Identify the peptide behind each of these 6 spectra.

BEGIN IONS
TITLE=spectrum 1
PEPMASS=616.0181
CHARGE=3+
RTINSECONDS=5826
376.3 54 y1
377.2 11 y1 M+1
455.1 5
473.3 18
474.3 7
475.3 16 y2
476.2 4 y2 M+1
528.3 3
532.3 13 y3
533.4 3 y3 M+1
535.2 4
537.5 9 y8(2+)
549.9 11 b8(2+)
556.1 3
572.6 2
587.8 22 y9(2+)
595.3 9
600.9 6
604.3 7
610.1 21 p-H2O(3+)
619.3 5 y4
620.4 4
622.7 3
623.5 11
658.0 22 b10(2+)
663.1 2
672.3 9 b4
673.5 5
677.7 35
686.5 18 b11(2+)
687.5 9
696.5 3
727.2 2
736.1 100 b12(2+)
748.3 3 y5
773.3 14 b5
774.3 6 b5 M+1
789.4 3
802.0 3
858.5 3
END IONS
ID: [TMT6plex]-TPMITPDLESGVK[TMT6plex]
Confidence in the match: almost certain, 99%
Formula: C76[13C]8H142N16[15N]2O25S; Monoisotopic mass: 1845.0323 Da; Intensity explained: 70%; Bonds covered: 7 of 12; Measured neutral mass: 1845.032 Da; Stretches of unproven order: T1-I4, P6-L8

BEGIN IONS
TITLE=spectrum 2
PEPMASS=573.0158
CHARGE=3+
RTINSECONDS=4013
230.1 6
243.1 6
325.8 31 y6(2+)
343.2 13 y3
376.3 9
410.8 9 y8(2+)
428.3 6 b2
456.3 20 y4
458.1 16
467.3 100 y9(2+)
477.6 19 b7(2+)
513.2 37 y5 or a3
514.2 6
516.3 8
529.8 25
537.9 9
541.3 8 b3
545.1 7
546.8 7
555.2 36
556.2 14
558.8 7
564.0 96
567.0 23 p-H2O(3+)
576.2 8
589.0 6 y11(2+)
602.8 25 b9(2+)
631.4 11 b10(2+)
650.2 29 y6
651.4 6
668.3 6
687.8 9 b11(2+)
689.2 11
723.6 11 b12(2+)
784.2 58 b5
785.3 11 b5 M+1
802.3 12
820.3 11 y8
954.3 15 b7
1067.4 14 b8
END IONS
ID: [TMT6plex]-VVIQDLGIHGLAPR
Confidence in the match: almost certain, 99%
Formula: C75[13C]4H134N21[15N]O20; Monoisotopic mass: 1716.0249 Da; Intensity explained: 61%; Bonds covered: 10 of 13; Measured neutral mass: 1716.026 Da; Stretches of unproven order: V1-V2, Q4-D5, P13-R14

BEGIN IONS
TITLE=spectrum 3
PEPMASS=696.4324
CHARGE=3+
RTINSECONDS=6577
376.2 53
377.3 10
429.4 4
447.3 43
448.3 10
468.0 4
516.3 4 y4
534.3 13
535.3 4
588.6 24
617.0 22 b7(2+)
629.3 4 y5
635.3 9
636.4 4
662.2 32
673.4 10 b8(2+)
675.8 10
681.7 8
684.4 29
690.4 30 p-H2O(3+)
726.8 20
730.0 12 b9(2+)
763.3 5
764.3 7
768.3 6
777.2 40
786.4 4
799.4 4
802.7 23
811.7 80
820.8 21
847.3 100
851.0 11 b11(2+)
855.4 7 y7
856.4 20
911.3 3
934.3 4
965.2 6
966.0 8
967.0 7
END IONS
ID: [TMT6plex]-K[TMT6plex]LTTNTDLILEVLR
Confidence in the match: highly likely, 90%
Formula: C88[13C]8H169N21[15N]2O27; Monoisotopic mass: 2086.2767 Da; Intensity explained: 14%; Bonds covered: 5 of 13; Measured neutral mass: 2086.275 Da; Stretches of unproven order: K1-D7, V12-R14

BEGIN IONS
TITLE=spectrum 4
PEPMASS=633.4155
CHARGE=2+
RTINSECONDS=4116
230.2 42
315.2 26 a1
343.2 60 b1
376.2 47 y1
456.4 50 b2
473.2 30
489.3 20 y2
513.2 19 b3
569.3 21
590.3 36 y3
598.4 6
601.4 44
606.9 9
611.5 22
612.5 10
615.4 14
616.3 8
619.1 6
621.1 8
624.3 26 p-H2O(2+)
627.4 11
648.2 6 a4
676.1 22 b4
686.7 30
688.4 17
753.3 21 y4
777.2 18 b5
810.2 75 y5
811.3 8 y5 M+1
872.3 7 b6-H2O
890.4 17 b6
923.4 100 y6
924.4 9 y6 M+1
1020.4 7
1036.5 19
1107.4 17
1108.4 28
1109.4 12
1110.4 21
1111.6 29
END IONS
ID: [TMT6plex]-ILGYTLK[TMT6plex]
Confidence in the match: almost certain, 99%
Formula: C55[13C]8H106N10[15N]2O14; Monoisotopic mass: 1264.8161 Da; Intensity explained: 58%; Bonds covered: 6 of 6; Measured neutral mass: 1264.816 Da; Stretches of unproven order: none

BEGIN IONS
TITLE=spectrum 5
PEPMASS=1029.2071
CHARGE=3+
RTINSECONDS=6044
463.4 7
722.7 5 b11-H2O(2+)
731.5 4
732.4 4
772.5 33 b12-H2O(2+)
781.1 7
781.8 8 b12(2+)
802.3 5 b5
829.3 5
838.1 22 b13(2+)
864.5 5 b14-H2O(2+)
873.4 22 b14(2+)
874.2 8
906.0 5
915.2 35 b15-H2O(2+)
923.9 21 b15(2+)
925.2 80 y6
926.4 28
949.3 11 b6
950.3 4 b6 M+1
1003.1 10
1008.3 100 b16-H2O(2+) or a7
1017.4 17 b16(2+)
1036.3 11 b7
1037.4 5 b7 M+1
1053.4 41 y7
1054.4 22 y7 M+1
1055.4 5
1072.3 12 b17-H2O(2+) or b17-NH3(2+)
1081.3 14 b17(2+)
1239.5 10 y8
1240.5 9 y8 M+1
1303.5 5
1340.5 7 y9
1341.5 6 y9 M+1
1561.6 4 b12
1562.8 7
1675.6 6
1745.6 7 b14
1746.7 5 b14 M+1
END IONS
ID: [TMT6plex]-AVC[Carbamidomethyl]LEFSPNNTVLATWQPYTTSK[TMT6plex]
Confidence in the match: highly likely, 90%
Formula: C134[13C]8H219N31[15N]2O41S; Monoisotopic mass: 3084.5996 Da; Intensity explained: 84%; Bonds covered: 9 of 22; Measured neutral mass: 3084.599 Da; Stretches of unproven order: A1-E5, P8-V12, P18-K23

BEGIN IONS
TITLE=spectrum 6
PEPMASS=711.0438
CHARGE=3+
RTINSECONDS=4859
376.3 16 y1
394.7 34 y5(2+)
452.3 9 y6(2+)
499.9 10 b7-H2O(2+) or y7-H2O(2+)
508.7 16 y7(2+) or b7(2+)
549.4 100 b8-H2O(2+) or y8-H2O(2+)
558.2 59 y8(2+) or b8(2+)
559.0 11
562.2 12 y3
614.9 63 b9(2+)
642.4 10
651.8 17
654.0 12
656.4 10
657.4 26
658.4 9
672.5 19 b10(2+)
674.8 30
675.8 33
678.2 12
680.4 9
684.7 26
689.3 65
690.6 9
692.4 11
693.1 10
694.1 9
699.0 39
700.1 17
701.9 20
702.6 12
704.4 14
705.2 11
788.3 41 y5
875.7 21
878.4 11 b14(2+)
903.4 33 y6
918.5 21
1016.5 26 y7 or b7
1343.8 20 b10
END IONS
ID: [TMT6plex]-AEVEQETVLDPEGEK[TMT6plex]
Confidence in the match: almost certain, 99%
Formula: C86[13C]8H153N19[15N]2O34; Monoisotopic mass: 2130.1098 Da; Intensity explained: 50%; Bonds covered: 4 of 14; Measured neutral mass: 2130.110 Da; Stretches of unproven order: A1-L9, P11-E12, G13-E14

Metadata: Sample source (organism): Mus musculus. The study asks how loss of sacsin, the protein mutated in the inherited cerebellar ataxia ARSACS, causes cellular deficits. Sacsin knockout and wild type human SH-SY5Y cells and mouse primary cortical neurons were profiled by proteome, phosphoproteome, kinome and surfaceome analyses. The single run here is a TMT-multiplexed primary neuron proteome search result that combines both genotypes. Enzyme used for proteolysis: trypsin. Fragmentation was carried out by CID. Fragment m/z values are accurate only to about 0.5.